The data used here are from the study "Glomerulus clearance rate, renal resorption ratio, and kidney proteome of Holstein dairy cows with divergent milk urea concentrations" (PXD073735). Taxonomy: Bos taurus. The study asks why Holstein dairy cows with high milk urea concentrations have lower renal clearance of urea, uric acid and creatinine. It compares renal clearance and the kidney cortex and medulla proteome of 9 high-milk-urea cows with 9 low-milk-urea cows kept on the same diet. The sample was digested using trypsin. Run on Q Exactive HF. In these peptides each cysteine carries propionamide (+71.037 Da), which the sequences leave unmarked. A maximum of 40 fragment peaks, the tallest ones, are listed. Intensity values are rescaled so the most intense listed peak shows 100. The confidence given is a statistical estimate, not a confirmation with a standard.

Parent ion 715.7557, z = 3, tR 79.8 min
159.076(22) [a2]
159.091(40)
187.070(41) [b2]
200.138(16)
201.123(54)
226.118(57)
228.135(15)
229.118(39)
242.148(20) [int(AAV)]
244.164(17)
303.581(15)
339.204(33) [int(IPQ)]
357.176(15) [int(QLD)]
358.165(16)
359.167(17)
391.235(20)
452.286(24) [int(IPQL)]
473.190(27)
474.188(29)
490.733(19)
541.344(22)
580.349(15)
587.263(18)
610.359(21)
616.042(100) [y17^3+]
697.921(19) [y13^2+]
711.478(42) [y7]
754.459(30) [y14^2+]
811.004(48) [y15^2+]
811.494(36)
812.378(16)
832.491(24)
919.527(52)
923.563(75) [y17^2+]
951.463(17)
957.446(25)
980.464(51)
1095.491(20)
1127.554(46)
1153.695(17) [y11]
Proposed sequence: DAIPQLIQLDQAKPLAAVLK
How sure: highly likely
Could also be: none found
Modified residues: none
Calculated mass: 2144.2569 Da
Mass error: -5.4 ppm
Share of listed intensity explained: 40%
Bond coverage: 7 of 19
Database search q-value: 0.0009
Measured neutral mass: 2144.245 Da
Probably co-isolated: KGEPISTEDLGVSGALTVLMK, charge 3, m/z 715.72; its peaks: 391.235 [y3] | 832.491 [y8] | 919.527 [y9] | 957.446 [b9] | 1127.554 [b11]